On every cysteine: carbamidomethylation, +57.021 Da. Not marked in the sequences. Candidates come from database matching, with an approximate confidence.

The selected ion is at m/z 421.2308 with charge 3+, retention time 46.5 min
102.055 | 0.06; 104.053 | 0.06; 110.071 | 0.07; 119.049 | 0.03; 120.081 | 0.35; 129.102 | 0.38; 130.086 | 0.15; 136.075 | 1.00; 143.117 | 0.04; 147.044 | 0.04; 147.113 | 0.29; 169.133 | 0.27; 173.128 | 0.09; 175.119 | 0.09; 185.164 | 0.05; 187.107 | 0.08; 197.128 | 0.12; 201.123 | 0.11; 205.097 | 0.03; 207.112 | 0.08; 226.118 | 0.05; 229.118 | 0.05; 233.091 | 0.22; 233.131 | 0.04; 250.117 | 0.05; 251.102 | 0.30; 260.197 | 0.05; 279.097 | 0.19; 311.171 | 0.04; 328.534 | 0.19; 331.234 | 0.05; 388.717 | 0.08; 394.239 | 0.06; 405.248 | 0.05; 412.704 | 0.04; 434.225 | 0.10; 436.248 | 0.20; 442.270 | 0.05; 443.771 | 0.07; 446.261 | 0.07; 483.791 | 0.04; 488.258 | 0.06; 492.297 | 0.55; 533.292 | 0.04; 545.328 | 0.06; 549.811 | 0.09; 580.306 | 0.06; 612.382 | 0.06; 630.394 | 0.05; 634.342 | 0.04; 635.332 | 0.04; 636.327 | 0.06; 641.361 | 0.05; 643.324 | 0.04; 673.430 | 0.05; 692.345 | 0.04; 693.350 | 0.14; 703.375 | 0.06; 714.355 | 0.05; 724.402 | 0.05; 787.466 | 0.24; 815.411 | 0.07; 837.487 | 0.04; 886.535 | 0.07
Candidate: YDPVNKVN(+0.98)AIK (confident, 99%)
Modifications: deamidation on N8 | Calculated monoisotopic mass: 1260.6714 Da | Matched intensity: 58% | Bonds covered: 10 of 10 | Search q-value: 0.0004 | Protein: Small ribosomal subunit protein uS8 (rpsH, A0A139L2R7) | Order not fixed by the main ion series: none
Annotation:
y1: 147.11
y2: 260.20
y3: 331.23
y4: 446.26
y5: 545.33
y6: 673.43
y7: 787.47
y7^2+: 394.24
y8: 886.54
y8^2+: 443.77
y9^2+: 492.30
y9^3+: 328.53
y10^2+: 549.81
b2: 279.10
y1-H2O: 129.10
y1-NH3: 130.09
a2: 251.10
int PV-CO: 169.13
int PV: 197.13
int PVN: 311.17
imm Y: 136.08

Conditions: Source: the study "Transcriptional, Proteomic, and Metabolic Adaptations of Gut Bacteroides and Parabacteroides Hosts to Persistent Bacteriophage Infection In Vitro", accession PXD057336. The proteins underwent trypsin digestion. MS instrument: Orbitrap Exploris 480 | fragmentation: HCD.